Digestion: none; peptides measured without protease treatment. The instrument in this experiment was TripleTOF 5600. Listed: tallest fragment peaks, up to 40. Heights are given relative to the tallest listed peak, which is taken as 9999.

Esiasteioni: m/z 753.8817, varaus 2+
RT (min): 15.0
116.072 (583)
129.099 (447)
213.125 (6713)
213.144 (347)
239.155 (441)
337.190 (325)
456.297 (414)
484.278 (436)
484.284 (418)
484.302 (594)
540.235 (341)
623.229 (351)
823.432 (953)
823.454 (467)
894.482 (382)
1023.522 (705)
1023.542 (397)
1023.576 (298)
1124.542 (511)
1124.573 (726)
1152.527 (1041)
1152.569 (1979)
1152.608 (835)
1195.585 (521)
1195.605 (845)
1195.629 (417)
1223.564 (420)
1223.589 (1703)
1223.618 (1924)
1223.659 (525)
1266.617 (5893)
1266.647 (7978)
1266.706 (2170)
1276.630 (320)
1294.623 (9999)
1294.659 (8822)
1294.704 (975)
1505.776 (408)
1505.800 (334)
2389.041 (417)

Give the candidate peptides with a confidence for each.
VRVEPGGGAAEEAAPP (firm, 99%)

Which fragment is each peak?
[(116.072, "y(1)"), (213.125, "y(2)"), (1152.527, "y(13)"), (484.284, "b(4)"), (823.432, "b(9)"), (894.482, "b(10)"), (1023.522, "b(11)"), (1152.569, "b(12)"), (1223.589, "b(13)"), (1294.623, "b(14)"), (337.190, "y(4)-H2O"), (239.155, "b(2)-NH3"), (1276.630, "b(14)-H2O"), (456.297, "a(4)"), (1124.573, "a(12)"), (1195.605, "a(13)"), (1266.647, "a(14)")]

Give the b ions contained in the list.
b4, b9, b10, b11, b12, b13 and b14.

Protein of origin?
Metal transporter CNNM3 (CNNM3, Q8NE01), residues 119 to 134.

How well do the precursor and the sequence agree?
The expected m/z is 753.8810, making the error +0.9 ppm.

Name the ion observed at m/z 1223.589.
m/z 1223.589: b(13), the first 13 residues (VRVEPGGGAAEEA), charge 1+.